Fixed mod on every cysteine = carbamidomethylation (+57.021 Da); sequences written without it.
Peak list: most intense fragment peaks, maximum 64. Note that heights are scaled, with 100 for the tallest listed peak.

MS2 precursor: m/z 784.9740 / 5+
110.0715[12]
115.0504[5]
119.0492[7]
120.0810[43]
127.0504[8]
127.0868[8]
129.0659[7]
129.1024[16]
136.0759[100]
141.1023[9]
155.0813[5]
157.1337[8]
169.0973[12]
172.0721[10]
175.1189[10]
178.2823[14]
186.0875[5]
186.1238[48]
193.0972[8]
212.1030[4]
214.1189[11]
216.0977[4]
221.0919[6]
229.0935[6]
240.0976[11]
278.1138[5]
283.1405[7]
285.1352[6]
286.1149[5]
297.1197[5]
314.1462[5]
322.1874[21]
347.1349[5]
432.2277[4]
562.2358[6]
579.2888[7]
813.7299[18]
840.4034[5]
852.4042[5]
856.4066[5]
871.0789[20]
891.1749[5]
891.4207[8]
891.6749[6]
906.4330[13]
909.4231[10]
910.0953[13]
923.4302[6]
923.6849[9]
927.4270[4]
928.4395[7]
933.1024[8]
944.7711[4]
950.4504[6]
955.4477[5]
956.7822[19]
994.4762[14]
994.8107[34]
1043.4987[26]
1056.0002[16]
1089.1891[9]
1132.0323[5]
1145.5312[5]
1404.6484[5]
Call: NVEQGQHFLAADGDATRPNSSWTFTQRPTEQEFR
Probability correct: 0.90
PTMs: none
Formula: C169H250N52O57
Theoretical neutral mass: 3919.8262 Da
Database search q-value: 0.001
Organism: Mus musculus
Observed mass: 3919.834 Da
Order not shown by the fragments: N1-V2, E3-Q6, G13-D14, A15-R17, P18-N19, S20-R27, P28-E30, Q31-E32
Peak identities:
H immonium 110.0715
F immonium 120.0810
y1+ 175.1189
internal-QG 186.0875
a2+ 186.1238
internal-PN 212.1030
b2+ 214.1189
internal-HF 285.1352
internal-QGQ 314.1462
y2+ 322.1874
y4+ 579.2888
y20+++ 813.7299
y22+++ 871.0789
y7+ 906.4330
y23+++ 909.4231
y24+++ 933.1024
y15++ 950.4504
y25+++ 956.7822
y26+++ 994.4762
y26+++ isotope 994.8107
y27+++ 1043.4987
y17++ 1056.0002
y28+++ 1089.1891

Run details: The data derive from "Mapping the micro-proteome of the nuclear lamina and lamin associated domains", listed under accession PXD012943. The sample originates from Mus musculus. Protein cleavage by trypsin. Acquisition: HCD on LTQ Orbitrap.